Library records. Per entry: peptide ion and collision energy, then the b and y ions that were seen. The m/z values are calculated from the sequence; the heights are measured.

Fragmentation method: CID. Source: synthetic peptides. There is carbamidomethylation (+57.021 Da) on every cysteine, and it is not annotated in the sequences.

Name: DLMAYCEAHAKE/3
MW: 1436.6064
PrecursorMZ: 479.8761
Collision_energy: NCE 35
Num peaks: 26
148.060 2 y1
174.100 1 y3^2
229.118 17 b2
276.155 1 y2
278.148 1 y5^2
347.193 1 y3
360.159 8 b3
422.685 7 y7^2
431.196 5 b4
484.251 1 y4
504.216 17 y8^2
539.735 83 y9^2
546.218 1 b9^2
555.289 1 y5
581.736 1 b10^2
594.259 1 b5
605.255 100 y10^2
645.784 2 b11^2
684.331 1 y6
754.290 1 b6
844.362 1 y7
883.332 1 b7
954.370 1 b8
1007.425 1 y8
1091.428 1 b9
1162.466 1 b10

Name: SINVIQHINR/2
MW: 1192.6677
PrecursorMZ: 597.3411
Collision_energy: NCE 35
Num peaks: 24
175.119 3 y1
201.123 6 b2
289.162 15 y2
315.166 34 b3
334.185 1 y5^2
390.727 6 y6^2
402.246 18 y3
414.235 34 b4
440.262 6 y7^2
453.264 2 b8^2
497.283 100 y8^2
510.285 7 b9^2
527.319 12 b5
539.305 49 y4
553.825 7 y9^2
655.377 3 b6
667.363 70 y5
780.448 91 y6
792.436 13 b7
879.516 17 y7
905.520 20 b8
993.559 24 y8
1019.563 9 b9
1106.643 1 y9

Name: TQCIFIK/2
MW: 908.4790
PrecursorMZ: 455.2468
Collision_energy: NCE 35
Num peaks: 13
147.113 4 y1
230.114 26 b2
260.197 4 y2
340.694 1 y5^2
390.144 4 b3
404.723 9 y6^2
407.265 9 y3
503.228 3 b4
520.349 9 y4
650.297 3 b5
680.380 100 y5
763.381 6 b6
808.439 2 y6

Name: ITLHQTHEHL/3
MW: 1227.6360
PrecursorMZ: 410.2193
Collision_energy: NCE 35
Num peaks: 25
132.102 1 y1
215.139 10 b2
233.145 1 b4^2
268.135 1 y4^2
269.161 1 y2
297.174 1 b5^2
318.659 1 y5^2
347.698 1 b6^2
382.688 3 y6^2
398.203 7 y3
416.227 1 b7^2
451.217 21 y7^2
465.282 1 b4
480.749 1 b8^2
507.759 100 y8^2
535.262 6 y4
549.278 27 b9^2
558.283 97 y9^2
593.341 1 b5
636.310 2 y5
694.388 1 b6
764.369 2 y6
831.447 1 b7
901.427 1 y7
960.490 1 b8

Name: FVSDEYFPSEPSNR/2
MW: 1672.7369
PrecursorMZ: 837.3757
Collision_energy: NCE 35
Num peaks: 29
247.144 1 b2
289.162 1 y2
334.176 1 b3
376.194 1 y3
449.203 2 b4
467.225 1 y8^2
473.247 41 y4
578.246 4 b5
602.289 3 y5
613.278 1 y10^2
670.791 1 y11^2
689.321 4 y6
714.307 3 y12^2
741.309 13 b6
763.842 1 y13^2
786.374 100 y7
888.377 35 b7
933.442 37 y8
985.430 2 b8
1072.462 2 b9
1096.506 13 y9
1201.505 25 b10
1225.548 3 y10
1298.558 1 b11
1340.575 2 y11
1385.590 1 b12
1427.607 5 y12
1499.633 1 b13
1526.676 1 y13

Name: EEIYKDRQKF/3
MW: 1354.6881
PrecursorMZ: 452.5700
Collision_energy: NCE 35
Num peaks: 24
166.086 13 y1
259.092 2 b2
289.674 22 y4^2
294.181 1 y2
332.171 1 b5^2
347.188 8 y5^2
372.177 1 b3
411.235 18 y6^2
422.240 1 y3
467.735 1 b7^2
492.767 44 y7^2
531.764 3 b8^2
535.240 1 b4
549.309 37 y8^2
578.341 3 y4
595.812 100 b9^2
613.830 2 y9^2
663.335 1 b5
693.368 1 y5
778.362 1 b6
821.463 1 y6
934.463 1 b7
984.526 1 y7
1062.521 1 b8